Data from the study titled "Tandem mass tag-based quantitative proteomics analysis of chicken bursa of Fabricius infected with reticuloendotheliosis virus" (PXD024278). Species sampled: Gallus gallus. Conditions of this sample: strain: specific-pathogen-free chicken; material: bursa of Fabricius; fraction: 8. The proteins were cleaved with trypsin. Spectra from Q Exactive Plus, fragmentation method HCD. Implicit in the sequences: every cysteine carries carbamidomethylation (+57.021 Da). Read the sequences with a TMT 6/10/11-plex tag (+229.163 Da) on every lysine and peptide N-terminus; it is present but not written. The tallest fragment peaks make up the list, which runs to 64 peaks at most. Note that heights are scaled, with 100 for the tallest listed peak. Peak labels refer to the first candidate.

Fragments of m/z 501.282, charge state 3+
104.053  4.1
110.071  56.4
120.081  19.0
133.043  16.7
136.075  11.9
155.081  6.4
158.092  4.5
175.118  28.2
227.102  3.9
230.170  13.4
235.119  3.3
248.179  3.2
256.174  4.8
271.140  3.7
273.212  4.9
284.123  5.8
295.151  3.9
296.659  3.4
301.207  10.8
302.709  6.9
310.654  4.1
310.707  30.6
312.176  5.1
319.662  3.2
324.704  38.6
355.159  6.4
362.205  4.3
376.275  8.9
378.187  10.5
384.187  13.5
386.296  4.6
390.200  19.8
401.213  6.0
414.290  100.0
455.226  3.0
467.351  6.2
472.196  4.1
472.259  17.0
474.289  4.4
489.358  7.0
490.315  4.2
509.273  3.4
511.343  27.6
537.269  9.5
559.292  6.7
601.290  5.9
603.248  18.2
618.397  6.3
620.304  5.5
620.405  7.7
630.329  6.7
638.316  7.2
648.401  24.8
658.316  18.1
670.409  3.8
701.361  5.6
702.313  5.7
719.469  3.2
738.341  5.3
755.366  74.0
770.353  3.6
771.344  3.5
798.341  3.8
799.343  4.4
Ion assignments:
ion	m/z
immonium H	110.071
int. PG	155.081
y1-NH3	158.092
y1	175.118
int. PE	227.102
tag ion	230.170
int. PH	235.119
a1	273.212
int. PGE	284.123
b1	301.207
b4(2+)	324.704
int. PGEA	355.159
y7(2+)	378.187
y3-NH3	384.187
a2	386.296
y3	401.213
b2	414.290
y4-NH3	455.226
b3	511.343
y5	601.290
a4	620.405
b4	648.401
y6	658.316
y7-NH3	738.341
y7	755.366
Candidate peptides: {"ALPHVPGEAPER": "very strong"}
Mods: only the fixed ones | Explained intensity: 62% | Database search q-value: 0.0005 | From protein: Adenylosuccinate synthetase isozyme 2 (ADSS2, A0A1D5PL45) | Protein's organism: Gallus gallus | Observed mass: 1500.824 Da